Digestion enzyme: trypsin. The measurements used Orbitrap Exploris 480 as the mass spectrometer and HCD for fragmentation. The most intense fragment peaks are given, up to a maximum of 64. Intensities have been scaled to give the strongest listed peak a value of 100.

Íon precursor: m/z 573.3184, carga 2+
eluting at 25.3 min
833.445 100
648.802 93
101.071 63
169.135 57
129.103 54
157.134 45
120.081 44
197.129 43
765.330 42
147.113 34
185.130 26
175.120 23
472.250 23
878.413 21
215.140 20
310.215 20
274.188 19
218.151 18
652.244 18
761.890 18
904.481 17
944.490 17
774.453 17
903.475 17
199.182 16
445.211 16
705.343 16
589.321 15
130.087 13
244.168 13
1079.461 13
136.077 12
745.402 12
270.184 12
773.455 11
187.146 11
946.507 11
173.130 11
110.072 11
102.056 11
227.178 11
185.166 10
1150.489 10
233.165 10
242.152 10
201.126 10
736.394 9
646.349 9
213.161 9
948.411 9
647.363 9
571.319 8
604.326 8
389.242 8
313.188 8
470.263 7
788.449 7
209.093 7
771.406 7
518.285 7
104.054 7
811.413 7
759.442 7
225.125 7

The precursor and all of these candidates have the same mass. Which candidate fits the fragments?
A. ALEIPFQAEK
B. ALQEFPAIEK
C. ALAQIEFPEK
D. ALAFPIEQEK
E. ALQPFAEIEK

Candidate E.

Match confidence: 0.99
Explained peaks:
| m/z | ion |
|---|---|
| 833.445 | y7+ |
| 101.071 | imm(Q) |
| 129.103 | y1-H2O+ |
| 157.134 | a2+ |
| 120.081 | imm(F) |
| 147.113 | y1+ |
| 185.130 | b2+ |
| 472.250 | y8-H2O++ |
| 445.211 | int. PFAE |
| 589.321 | y5+ |
| 130.087 | y1-NH3+ |
| 102.056 | imm(E) |
| 736.394 | y6+ |
| 389.242 | y3+ |
| 313.188 | b3+ |
| 518.285 | y4+ |